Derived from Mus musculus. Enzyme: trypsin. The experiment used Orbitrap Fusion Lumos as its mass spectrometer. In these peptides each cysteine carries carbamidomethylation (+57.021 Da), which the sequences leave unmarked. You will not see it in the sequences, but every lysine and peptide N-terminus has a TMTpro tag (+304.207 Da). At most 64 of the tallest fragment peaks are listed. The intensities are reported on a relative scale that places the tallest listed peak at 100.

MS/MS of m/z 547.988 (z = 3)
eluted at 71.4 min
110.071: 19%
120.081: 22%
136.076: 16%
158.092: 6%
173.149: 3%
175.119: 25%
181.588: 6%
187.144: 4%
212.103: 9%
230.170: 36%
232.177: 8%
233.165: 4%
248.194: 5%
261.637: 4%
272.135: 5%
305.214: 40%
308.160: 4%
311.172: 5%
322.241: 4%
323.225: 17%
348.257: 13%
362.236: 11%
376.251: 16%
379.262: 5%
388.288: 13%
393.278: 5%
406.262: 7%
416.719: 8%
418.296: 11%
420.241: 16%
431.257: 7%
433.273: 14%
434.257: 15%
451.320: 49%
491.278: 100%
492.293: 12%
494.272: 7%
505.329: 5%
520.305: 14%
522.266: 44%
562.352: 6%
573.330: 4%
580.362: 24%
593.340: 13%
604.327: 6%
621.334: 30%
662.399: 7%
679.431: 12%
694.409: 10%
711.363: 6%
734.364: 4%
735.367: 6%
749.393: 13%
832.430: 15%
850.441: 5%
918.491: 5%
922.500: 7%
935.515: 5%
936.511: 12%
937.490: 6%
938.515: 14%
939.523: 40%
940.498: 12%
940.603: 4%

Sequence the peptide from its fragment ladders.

The precursor sits at m/z 547.988 with charge 3+, so the neutral mass is 1640.942 Da.

y fragments, read from the C-terminus, starting with one water and one proton (19.018):
y1 451.320: +432.302 = K(+304.21)
y2 580.362: +129.042 = E
y3 679.431: +99.069 = V
Last y ion to MH+: 962.52 = a gap of unknown composition

b series from the N-terminal end, starting value H+ (1.007):
b1 362.236: +361.229 = G with the terminal +304.21
b2 522.266: +160.030 = C(+57.02)
b3 621.334: +99.068 = V
b4 749.393: +128.059 = Q
b5 850.441: +101.048 = T

Given the precursor mass, the b ion at 850.441 and the y ion at 679.431 break bonds that are 113.08 apart: L/I

For the matched peptide, GCVQTLVEK, the calculated mass is 1640.942 Da. These steps cannot tell L from I.

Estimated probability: 99%
Peaks accounted for: 305.214: intact tag, 362.236: b1, 451.320: y1, 494.272: a2, 522.266: b2, 562.352: y2-H2O, 580.362: y2, 593.340: a3, 621.334: b3, 662.399: y3-NH3, 679.431: y3, 749.393: b4, 832.430: b5-H2O, 850.441: b5